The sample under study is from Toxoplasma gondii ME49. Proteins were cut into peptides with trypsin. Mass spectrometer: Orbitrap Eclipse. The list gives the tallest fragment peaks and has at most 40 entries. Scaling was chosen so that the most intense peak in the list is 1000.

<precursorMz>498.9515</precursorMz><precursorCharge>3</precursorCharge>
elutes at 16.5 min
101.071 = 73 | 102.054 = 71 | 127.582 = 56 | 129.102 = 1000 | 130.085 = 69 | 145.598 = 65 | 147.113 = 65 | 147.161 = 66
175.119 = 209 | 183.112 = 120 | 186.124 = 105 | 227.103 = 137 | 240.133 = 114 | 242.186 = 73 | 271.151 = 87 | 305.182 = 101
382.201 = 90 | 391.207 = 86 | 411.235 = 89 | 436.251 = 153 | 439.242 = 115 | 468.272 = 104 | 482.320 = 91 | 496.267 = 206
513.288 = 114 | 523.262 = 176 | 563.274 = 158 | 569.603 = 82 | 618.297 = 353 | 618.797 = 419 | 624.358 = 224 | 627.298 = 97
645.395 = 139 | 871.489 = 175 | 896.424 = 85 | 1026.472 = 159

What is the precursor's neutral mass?
1493.833 Da = 3 × (m/z − 1.00728).

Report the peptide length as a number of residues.
15 amino acid residues.

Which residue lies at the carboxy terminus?
Lysine (K)

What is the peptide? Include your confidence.
RNPAGKPELAGVSAK [99%]

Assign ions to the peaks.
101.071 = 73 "unknown" | 102.054 = 71 "Imm-E" | 127.582 = 56 "unknown" | 129.102 = 1000 "y1-H2O" | 130.085 = 69 "y1-NH3" | 145.598 = 65 "unknown" | 147.113 = 65 "y1" | 147.161 = 66 "unknown"
175.119 = 209 "unknown" | 183.112 = 120 "unknown" | 186.124 = 105 "unknown" | 227.103 = 137 "unknown" | 240.133 = 114 "unknown" | 242.186 = 73 "unknown" | 271.151 = 87 "b2" | 305.182 = 101 "y3"
382.201 = 90 "unknown" | 391.207 = 86 "unknown" | 411.235 = 89 "unknown" | 436.251 = 153 "y9++" | 439.242 = 115 "b4" | 468.272 = 104 "unknown" | 482.320 = 91 "unknown" | 496.267 = 206 "b5"
513.288 = 114 "unknown" | 523.262 = 176 "unknown" | 563.274 = 158 "unknown" | 569.603 = 82 "unknown" | 618.297 = 353 "unknown" | 618.797 = 419 "unknown" | 624.358 = 224 "b6" | 627.298 = 97 "unknown"
645.395 = 139 "y7" | 871.489 = 175 "y9" | 896.424 = 85 "unknown" | 1026.472 = 159 "unknown"

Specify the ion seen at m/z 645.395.
Identity of m/z 645.395: y7 - the last 7 residues (LAGVSAK), charge 1+.

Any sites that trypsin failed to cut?
Cleavage did not occur after R1; the total is 1.

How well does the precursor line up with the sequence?
Theoretical m/z = 498.9511, thus error = +0.8 ppm.